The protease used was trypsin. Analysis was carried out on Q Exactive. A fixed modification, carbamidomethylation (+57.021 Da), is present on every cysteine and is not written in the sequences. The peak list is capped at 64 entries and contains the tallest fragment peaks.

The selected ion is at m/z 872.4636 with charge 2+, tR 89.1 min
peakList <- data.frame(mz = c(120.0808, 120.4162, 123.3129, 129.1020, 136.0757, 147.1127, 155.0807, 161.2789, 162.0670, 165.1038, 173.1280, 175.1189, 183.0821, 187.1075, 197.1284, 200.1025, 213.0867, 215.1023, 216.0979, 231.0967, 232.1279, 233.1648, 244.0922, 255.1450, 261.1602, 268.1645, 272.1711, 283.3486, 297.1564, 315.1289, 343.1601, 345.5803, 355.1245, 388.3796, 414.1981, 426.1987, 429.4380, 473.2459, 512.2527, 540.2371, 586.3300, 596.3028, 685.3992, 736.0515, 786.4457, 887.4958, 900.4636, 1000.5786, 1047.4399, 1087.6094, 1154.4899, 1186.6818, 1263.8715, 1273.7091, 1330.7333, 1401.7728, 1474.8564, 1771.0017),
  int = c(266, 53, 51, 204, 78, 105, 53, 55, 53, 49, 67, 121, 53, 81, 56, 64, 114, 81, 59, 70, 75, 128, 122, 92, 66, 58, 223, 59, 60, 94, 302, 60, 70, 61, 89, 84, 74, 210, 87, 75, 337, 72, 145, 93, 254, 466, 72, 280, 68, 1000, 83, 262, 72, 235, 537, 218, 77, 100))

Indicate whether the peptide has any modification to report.
No reportable modification.

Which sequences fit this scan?
VDQAGSVSITTVLSNPR
Confidence: 99%

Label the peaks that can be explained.
  175.1189 y1
  272.1711 y2
  473.2459 y4
  586.3300 y5
  685.3992 y6
  786.4457 y7
  887.4958 y8
  1000.5786 y9
  1087.6094 y10
  1186.6818 y11
  1273.7091 y12
  1330.7333 y13
  1401.7728 y14
  215.1023 b2
  343.1601 b3
  414.1981 b4
  255.1450 y2-NH3
  540.2371 b6-H2O
  187.1075 a2
  200.1025 internal-QA
  216.0979 internal-AGS
  244.0922 internal-DQ
  315.1289 internal-DQA

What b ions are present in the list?
b2, b3 and b4.

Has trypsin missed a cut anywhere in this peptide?
None present.

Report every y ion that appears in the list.
y1, y2, y4, y5, y6, y7, y8, y9, y10, y11, y12, y13 and y14.

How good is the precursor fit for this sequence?
The calculated m/z comes out at 872.4654, for an error of -2.1 ppm.